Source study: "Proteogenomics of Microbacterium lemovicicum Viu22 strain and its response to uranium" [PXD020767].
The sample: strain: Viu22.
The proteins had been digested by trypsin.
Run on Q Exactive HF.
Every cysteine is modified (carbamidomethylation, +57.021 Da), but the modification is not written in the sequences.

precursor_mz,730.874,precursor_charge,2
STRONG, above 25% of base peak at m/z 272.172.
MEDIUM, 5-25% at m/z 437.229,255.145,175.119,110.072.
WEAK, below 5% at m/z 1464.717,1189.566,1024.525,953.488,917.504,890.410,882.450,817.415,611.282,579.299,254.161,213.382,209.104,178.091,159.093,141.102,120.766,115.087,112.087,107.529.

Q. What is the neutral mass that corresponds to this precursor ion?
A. With 1.00728 as the proton mass, (m/z − 1.00728) × 2 = 1459.733 Da.

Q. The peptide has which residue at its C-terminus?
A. Arginine, R.

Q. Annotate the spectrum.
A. 175.119 [y1]; 272.172 [y2]; 882.450 [y8]; 953.488 [y9]; 1024.525 [y10]; 437.229 [b3]; 579.299 [b5]; 817.415 [b7]; 1189.566 [b11]; 254.161 [y2-H2O]; 255.145 [y2-NH3]; 209.104 [internal-HA]; 110.072 [H immonium]; 112.087 [R-NH3 immonium]; 159.093 [W immonium]

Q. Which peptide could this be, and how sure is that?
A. LWHAATHVGTDPR
How sure: very strong, 99%

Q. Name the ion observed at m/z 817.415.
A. m/z 817.415 is due to b7, that is, the first 7 residues (LWHAATH), charge 1+.